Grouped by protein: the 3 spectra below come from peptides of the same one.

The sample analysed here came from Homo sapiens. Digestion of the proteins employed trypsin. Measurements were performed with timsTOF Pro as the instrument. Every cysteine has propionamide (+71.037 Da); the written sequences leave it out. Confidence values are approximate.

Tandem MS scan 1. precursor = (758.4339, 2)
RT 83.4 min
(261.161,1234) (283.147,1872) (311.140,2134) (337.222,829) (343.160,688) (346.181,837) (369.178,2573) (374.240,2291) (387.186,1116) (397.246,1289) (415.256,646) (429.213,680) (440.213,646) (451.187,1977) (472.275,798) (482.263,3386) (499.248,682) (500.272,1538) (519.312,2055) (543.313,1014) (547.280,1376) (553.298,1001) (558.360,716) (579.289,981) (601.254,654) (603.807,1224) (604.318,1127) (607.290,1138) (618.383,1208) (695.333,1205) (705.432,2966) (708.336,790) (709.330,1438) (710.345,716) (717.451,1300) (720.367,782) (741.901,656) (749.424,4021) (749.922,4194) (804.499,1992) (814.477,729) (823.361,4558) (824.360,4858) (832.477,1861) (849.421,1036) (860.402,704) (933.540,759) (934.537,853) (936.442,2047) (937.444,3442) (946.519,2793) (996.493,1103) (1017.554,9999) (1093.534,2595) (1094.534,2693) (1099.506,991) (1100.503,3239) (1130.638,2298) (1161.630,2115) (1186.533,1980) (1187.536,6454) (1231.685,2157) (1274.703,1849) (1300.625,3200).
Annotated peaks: 261.161 (y2); 374.240 (y3); 558.360 (y5); 705.432 (y6); 804.499 (y7); 933.540 (y8); 1161.630 (y10); 1274.703 (y11); 337.222 (b3-18); 695.333 (b6-17); 749.424 (precursor-18^2+); 749.922 (precursor-17^2+); 934.537 (y8 iso1)
Likeliest peptide: QILNNEVFAILNK 0.99

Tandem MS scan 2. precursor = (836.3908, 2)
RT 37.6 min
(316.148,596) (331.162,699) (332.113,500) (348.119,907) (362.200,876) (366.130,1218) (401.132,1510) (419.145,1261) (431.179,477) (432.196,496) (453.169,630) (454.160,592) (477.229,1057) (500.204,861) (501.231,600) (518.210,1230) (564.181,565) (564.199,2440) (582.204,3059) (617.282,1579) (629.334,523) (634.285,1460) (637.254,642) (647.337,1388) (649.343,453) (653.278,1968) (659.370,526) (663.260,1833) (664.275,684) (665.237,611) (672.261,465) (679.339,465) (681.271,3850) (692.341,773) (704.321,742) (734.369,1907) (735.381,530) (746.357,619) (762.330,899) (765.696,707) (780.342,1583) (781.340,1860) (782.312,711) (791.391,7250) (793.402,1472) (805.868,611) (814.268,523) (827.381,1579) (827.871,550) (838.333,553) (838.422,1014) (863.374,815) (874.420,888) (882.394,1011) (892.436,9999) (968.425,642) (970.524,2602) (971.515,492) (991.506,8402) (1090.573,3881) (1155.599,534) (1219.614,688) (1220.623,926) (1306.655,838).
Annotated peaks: 362.200 (y3); 477.229 (y4); 647.337 (y6); 734.369 (y7); 791.391 (y8); 892.436 (y9); 991.506 (y10); 1090.573 (y11); 1219.614 (y12); 1306.655 (y13); 366.130 (b3); 582.204 (b5); 681.271 (b6); 780.342 (b7); 874.420 (y9-18); 348.119 (b3-18); 564.199 (b5-18); 663.260 (b6-18); 762.330 (b7-18); 863.374 (b8-18); 653.278 (a6); 827.381 (precursor-18^2+); 827.871 (precursor-17^2+); 316.148 (internal SEV); 431.179 (internal N[Deamidated]SEV); 1220.623 (y12 iso1)
Likeliest peptide: YSN[Deamidated]SEVVTGSGLDSQK 0.95

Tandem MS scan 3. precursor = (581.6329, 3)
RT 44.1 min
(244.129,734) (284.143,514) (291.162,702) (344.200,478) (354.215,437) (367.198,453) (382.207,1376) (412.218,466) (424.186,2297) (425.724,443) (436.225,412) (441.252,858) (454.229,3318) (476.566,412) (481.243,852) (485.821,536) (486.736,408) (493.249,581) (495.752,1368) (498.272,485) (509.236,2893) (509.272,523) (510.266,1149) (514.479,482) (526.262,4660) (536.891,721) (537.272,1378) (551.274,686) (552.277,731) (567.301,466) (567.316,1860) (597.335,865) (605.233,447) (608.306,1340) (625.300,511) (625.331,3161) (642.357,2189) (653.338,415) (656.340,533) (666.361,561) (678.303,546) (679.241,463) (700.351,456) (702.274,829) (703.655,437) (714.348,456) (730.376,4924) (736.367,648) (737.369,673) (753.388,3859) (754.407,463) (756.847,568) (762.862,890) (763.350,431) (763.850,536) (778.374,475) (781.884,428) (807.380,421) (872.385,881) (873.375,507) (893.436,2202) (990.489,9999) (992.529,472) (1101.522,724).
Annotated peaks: 291.162 (y3); 454.229 (y4); 567.316 (y5); 730.376 (y6); 893.436 (y7); 990.489 (y8); 495.752 (y8^2+); 244.129 (b2); 412.218 (b4); 526.262 (b5); 625.331 (b6); 753.388 (b7); 425.724 (b8^2+); 1101.522 (y9-17); 509.236 (b5-17); 608.306 (b6-17); 736.367 (b7-17); 597.335 (a6); 382.207 (internal PANV); 424.186 (internal PYY); 510.266 (internal PANVQ); 537.272 (internal PYYL)
Likeliest peptide: DKPANVQPYYLYGSK 0.99

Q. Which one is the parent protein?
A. Cytoplasmic FMR1-interacting protein 2 (CYFIP2, Q96F07).

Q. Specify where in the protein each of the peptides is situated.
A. YSNSEVVTGSGLDSQK (366-381), DKPANVQPYYLYGSK (902-916), QILNNEVFAILNK (1236-1248).

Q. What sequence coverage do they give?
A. 44 out of 1278 residues (3%).